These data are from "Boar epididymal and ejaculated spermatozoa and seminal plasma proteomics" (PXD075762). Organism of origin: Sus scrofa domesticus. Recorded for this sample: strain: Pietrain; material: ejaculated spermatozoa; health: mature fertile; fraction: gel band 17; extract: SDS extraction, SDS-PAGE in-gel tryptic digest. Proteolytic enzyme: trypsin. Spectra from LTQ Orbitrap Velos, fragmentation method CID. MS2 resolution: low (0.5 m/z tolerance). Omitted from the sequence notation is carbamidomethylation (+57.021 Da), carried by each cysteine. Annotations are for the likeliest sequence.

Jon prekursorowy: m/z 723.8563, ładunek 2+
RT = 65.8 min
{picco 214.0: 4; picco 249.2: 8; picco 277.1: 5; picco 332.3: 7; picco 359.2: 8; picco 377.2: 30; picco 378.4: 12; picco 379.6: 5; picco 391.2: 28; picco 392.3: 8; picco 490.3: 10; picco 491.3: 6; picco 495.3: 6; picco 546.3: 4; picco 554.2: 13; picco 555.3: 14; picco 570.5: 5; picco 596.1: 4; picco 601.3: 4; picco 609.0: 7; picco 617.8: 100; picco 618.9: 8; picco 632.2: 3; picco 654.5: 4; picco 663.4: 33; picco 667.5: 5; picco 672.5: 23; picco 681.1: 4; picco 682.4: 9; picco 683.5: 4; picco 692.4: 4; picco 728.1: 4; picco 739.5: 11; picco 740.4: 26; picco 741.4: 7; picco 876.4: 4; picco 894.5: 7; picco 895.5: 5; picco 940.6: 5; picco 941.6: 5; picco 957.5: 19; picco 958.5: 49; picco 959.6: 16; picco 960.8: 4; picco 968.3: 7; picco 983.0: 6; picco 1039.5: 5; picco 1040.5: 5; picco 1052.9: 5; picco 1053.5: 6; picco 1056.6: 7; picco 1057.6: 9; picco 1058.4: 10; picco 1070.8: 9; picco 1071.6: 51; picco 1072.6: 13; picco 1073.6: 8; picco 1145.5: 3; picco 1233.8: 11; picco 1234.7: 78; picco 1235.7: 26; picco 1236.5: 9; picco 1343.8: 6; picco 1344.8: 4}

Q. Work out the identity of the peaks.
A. 391.2 -> y3 +PFK; 554.2 -> y4 +Y; 682.4 -> y5 +Q; 739.5 -> y6 +G; 957.5 -> y7 +W(diox); 1233.8 -> y9 +YI; 214.0 -> b2 +NV; 377.2 -> b3 +Y; 490.3 -> b4 +I; 1056.6 -> b8; 1053.5 -> y8-NH3; 359.2 -> b3-H2O; 876.4 -> b7-NH3; 1039.5 -> b8-NH3; 392.3 -> y3 isotope; 683.5 -> y5 isotope

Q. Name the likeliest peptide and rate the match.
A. {"NVYIW(diox)GQYPFK": 0.90}

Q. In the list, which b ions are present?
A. b2, b3, b4 and b8.